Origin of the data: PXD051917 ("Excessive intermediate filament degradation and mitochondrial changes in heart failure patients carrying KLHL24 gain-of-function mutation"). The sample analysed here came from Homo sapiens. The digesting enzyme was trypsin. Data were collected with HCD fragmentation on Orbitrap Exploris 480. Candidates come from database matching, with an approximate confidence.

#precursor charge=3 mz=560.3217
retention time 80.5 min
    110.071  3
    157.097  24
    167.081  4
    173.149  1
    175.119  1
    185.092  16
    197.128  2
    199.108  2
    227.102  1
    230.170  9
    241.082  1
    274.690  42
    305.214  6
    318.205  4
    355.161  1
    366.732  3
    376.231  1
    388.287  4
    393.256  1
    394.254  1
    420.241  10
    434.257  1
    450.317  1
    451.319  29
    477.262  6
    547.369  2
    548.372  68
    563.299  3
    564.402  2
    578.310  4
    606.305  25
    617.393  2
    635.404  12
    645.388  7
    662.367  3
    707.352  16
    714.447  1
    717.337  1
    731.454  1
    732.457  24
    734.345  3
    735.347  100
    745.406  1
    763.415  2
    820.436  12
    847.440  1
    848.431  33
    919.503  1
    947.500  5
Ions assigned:
internal PS-CO 157.097
internal PS-H2O 167.081
internal PS 185.092
internal VP 197.128
y2 2+ 274.690
cleaved tag 305.214
y3 2+ 318.205
y4 2+ 366.732
b1 420.241
y1 451.319
b2 477.262
y2 548.372
a3 578.310
b3 606.305
y3-H2O 617.393
y3 635.404
a4 707.352
y4-H2O 714.447
b4-H2O 717.337
y4 732.457
b4 735.347
a5 820.436
b5 848.431
a6 919.503
b6 947.500
Best candidate: (tmtpro)-DGEEIVPSPK(tmtpro), 0.99
Mods: a TMTpro tag on the N-terminus and a TMTpro tag on K10; Calculated monoisotopic mass: 1677.9434 Da; Precursor mass error: -0.1 ppm; Intensity explained: 89%; Species: Homo sapiens; Neutral mass: 1677.943 Da